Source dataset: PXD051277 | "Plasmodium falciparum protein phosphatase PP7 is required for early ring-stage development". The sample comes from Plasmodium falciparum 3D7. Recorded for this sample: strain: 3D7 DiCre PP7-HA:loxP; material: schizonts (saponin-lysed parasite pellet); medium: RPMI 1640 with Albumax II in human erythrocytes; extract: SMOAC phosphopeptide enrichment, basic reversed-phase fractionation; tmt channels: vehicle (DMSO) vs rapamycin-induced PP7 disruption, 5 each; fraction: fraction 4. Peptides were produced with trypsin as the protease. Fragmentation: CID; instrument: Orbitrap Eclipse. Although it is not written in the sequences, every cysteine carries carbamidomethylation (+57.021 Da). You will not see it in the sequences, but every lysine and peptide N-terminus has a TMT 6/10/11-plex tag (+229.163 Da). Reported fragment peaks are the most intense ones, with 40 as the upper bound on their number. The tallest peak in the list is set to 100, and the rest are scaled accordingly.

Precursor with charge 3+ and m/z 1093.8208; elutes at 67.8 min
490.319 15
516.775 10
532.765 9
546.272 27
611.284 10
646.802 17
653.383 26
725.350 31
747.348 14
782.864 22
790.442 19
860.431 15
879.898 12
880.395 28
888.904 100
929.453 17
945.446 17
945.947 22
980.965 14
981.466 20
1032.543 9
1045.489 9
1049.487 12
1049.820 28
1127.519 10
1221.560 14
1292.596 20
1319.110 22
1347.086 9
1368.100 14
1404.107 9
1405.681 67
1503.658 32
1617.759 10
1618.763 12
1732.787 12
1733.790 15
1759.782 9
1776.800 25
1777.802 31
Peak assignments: y2 at 490.319, y6^2 at 516.775, b3 at 546.272, y3 at 653.383, y10^2 at 725.350, b5 at 747.348, y11^2 at 782.864, y4 at 790.442, b6 at 860.431, y13-H2O^2 at 879.898, y13-NH3^2 at 880.395, y13^2 at 888.904, b7-H3PO4 at 929.453, y14^2 at 945.446, y14^2 M+1 at 945.947, y15^2 at 980.965, y15^2 M+1 at 981.466, y6 at 1032.543, y16^2 at 1045.489, b9-H3PO4 at 1221.560, b10-H3PO4 at 1292.596, b11-H3PO4 at 1405.681, b11 at 1503.658, b13-H3PO4 at 1617.759, b13-H3PO4 M+1 at 1618.763, b14-H3PO4 at 1732.787, b14-H3PO4 M+1 at 1733.790, y13-NH3 at 1759.782, y13 at 1776.800, y13 M+1 at 1777.802
Sequences that fit: {"SNDSNIS[+79.9663]YEALPDDTSNDNQHYNK": 0.99}
Modifications: phosphorylation on S7
Calculated monoisotopic mass: 3278.4407 Da
Precursor error: -0.0 ppm
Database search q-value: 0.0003
Taxon: Plasmodium falciparum
Observed mass: 3278.441 Da
Residues whose order the peaks leave open: S1-D3, S4-N5, S7-Y8, P12-D13, T15-D18, N19-Q20, N23-K24